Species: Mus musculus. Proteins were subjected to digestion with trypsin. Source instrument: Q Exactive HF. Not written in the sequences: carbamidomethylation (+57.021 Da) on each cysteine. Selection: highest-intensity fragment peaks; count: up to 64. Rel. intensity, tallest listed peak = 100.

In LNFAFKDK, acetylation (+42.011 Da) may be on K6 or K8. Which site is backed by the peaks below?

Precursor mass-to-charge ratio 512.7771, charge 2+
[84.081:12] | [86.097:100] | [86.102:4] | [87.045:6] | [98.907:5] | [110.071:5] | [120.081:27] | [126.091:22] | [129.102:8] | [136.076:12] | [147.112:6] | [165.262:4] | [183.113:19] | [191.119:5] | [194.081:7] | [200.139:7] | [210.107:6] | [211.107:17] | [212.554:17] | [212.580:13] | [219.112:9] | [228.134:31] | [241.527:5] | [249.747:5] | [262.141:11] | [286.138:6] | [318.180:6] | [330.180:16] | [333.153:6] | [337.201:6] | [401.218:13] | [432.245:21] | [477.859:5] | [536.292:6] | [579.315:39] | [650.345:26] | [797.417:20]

Site: K6. Peptide: LNFAFK(ac)DK. Take y1 at 147.112 and y2 at 262.141: this evidence fits K6 and not K8.

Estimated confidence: 0.99
Identified fragments:
* 86.097 = Imm-L/I
* 579.315 = y4
* 228.134 = b2
* 120.081 = Imm-F
* 650.345 = y5
* 126.091 = Imm-K(ac)-NH3
* 432.245 = y3
* 797.417 = y6
* 211.107 = b2-NH3
* 84.081 = Imm-K-NH3
* 262.141 = y2
* 219.112 = int(FA)
* 129.102 = y1-H2O
* 200.139 = a2
* 286.138 = int(K(ac)D)
* 318.180 = int(FK(ac))
* 147.112 = y1
* 333.153 = int(NFA)
* 191.119 = int(FA-CO)